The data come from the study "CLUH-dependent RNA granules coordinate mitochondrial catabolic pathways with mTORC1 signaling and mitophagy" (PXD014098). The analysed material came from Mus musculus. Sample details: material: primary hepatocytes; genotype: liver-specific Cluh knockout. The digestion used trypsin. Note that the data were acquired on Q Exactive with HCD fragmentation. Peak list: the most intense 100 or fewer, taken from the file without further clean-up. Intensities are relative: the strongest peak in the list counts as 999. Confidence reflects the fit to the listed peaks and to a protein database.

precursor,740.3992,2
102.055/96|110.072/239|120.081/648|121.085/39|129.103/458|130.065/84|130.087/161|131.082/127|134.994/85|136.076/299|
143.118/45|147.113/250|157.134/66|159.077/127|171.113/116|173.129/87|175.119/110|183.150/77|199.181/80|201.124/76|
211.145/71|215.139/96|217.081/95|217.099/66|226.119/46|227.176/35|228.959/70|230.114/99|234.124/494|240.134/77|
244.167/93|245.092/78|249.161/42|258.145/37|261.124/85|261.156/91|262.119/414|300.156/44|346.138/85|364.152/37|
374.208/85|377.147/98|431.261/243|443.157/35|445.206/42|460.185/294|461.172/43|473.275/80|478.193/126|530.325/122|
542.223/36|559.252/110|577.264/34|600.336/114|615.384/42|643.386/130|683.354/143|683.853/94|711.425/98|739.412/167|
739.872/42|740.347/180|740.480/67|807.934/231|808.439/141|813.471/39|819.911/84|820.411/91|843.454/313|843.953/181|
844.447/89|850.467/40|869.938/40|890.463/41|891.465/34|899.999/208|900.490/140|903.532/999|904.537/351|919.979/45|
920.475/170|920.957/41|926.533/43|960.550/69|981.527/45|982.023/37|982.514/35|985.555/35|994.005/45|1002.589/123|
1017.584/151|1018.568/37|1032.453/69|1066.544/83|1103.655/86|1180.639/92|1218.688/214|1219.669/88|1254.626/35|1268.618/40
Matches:
#1 NFN(deam)TVPYIVGINK [near certain, 99%]
Modified residues: deamidation on N3
Calculated monoisotopic mass: 1478.7769 Da
Bond coverage: 8 of 12
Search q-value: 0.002
Measured neutral mass: 1478.784 Da
Labelled peaks: 147.113 y1 | 261.156 y2 | 431.261 y4 | 530.325 y5 | 903.532 y8 | 1002.589 y9 | 1103.655 y10 | 1218.688 y11 | 262.119 b2 | 377.147 b3 | 478.193 b4 | 577.264 b5 | 129.103 y1-18 | 130.087 y1-17 | 245.092 b2-17 | 460.185 b4-18 | 461.172 b4-17 | 559.252 b5-18 | 234.124 a2 | 143.118 internal-GI-28 | 171.113 internal-GI | 173.129 internal-TV-28 | 201.124 internal-TV | 217.081 internal-N(deam)T | 261.124 internal-PY | 346.138 internal-FN(deam)T-18 | 364.152 internal-FN(deam)T | 374.208 internal-PYI | 473.275 internal-VPYI | 643.386 internal-PYIVGI | 120.081 immonium F | 136.076 immonium Y | 121.085 immonium F isotope | 904.537 y8 isotope